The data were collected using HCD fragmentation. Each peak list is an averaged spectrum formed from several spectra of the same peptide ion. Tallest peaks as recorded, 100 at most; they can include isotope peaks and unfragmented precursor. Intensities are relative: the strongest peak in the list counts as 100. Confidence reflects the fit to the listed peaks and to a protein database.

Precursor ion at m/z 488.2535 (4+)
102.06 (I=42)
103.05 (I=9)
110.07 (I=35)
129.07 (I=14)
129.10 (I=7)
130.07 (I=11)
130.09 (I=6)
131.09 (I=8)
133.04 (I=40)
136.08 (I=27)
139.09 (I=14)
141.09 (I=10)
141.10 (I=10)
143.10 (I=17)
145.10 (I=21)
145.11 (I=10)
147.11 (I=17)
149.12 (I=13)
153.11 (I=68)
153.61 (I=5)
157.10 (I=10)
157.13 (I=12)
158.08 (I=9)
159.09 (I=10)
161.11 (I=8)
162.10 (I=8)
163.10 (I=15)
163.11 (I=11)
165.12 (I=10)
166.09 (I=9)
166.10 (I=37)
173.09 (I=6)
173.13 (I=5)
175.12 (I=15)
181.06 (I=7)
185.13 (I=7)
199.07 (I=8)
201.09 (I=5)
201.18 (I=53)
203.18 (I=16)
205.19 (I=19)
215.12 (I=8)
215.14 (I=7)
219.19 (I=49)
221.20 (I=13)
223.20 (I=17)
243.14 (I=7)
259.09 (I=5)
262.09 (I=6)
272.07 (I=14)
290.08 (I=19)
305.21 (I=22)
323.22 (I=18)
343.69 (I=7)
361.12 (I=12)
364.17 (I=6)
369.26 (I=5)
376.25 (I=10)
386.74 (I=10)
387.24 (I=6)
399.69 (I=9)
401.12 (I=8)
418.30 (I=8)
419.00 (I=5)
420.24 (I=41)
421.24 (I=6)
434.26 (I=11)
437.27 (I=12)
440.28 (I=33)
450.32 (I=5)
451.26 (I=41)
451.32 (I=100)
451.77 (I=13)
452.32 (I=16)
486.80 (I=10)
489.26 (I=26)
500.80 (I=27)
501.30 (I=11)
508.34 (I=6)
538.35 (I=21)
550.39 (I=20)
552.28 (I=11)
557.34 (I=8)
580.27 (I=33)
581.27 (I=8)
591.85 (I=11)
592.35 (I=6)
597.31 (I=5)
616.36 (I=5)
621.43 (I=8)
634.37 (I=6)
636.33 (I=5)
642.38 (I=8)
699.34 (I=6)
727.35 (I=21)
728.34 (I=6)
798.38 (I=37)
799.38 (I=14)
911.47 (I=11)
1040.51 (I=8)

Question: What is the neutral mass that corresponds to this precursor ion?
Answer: The m/z less the proton mass (1.00728), all multiplied by 4, is 1948.985 Da.

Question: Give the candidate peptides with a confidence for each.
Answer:
#1 [+304.2054]-DC[+57.0215]FALEC[+57.0215]EAVK[+304.2054]: confident

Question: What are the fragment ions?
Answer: 451.32 (y1+), 102.06 (E immonium), 420.24 (b1+), 133.04 (C(cam) immonium), 798.38 (b4+), 580.27 (b2+), 305.21 (tag ion), 727.35 (b3+), 550.39 (y2+), 452.32 (y1+ isotope), 799.38 (b4+ isotope), 361.12 (internal-C[+57.0215]EA), 552.28 (a2+), 911.47 (b5+), 621.43 (y3+), 1040.51 (b6+), 581.27 (b2+ isotope), 699.34 (a3+), 421.24 (b1+ isotope), 728.34 (b3+ isotope)